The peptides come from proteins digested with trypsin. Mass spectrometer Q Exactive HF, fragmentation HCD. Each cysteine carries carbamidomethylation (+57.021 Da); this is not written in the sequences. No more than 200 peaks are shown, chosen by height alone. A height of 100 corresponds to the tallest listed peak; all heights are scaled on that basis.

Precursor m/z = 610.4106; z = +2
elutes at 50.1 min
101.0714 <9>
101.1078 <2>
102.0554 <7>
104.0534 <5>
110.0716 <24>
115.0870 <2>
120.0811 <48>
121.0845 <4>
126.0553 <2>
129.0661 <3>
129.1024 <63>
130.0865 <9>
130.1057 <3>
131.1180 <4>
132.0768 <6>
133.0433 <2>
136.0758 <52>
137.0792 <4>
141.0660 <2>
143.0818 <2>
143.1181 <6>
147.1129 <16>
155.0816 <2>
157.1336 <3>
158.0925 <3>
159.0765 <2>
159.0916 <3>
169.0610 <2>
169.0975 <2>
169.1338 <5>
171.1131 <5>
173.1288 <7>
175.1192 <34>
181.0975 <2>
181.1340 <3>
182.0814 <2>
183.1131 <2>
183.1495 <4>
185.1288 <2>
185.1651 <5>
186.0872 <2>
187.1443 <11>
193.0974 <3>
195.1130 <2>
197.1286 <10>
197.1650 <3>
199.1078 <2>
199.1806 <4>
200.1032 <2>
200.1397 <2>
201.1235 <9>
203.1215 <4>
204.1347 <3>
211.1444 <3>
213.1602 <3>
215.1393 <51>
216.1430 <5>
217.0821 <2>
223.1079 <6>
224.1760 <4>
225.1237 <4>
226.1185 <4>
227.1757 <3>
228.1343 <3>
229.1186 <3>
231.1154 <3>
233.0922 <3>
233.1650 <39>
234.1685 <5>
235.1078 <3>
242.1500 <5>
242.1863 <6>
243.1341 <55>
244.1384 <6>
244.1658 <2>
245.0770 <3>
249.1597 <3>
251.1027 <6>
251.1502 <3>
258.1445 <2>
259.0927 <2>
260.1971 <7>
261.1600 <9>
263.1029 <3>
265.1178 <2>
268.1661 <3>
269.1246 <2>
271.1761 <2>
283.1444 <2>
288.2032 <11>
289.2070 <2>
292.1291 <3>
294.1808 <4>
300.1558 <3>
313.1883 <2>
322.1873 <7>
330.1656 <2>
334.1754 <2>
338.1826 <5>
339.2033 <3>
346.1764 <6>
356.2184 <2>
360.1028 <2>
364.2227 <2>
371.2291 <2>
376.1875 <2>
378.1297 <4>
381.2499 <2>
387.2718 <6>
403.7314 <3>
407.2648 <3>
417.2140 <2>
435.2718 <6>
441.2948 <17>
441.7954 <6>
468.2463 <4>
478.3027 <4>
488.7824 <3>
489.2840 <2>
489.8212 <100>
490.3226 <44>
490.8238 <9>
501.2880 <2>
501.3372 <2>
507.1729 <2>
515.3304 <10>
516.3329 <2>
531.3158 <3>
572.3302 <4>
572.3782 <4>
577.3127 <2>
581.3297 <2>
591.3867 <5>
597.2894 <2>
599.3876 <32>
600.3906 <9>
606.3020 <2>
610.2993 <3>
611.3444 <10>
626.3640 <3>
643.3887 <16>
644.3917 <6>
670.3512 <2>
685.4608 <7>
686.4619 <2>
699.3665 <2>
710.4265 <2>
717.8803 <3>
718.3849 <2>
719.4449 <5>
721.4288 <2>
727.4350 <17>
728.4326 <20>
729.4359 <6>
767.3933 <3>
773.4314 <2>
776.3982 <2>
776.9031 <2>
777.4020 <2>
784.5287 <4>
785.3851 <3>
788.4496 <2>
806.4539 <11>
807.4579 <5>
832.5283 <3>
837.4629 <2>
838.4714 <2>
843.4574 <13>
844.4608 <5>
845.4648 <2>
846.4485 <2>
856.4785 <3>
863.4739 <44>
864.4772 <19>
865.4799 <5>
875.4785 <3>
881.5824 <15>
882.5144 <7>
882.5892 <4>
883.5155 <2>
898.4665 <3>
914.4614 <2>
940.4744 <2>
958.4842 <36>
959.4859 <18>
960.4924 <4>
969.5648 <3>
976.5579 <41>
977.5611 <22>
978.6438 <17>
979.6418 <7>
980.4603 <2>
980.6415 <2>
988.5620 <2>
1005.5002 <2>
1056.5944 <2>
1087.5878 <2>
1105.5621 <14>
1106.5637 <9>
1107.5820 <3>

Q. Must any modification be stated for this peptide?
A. None to report.

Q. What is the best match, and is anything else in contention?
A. KLPPVLAIQLK, confident

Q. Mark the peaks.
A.
* 101.0714 = imm. Q
* 101.1078 = a1
* 129.1024 = y1-H2O
* 130.0865 = y1-NH3
* 130.1057 = y1-H2O isotope
* 147.1129 = y1
* 224.1760 = b2-H2O
* 242.1863 = b2
* 260.1971 = y2
* 371.2291 = y3-NH3
* 441.2948 = y8++
* 441.7954 = y8++ isotope
* 489.8212 = y9++
* 490.3226 = y9++ isotope
* 490.8238 = y9++ 2nd isotope
* 501.3372 = y4
* 572.3782 = y5
* 685.4608 = y6
* 686.4619 = y6 isotope
* 784.5287 = y7
* 881.5824 = y8
* 882.5892 = y8 isotope
* 978.6438 = y9
* 979.6418 = y9 isotope
* 980.6415 = y9 2nd isotope
Probable second peptide in the scan: IELGYQQVLR (2+), giving y1 175.1192, b2 243.1341, y2 288.2032, b3 356.2184, y3 387.2718, y4 515.3304, y5 643.3887, y6 806.4539, y7 863.4739, y8 976.5579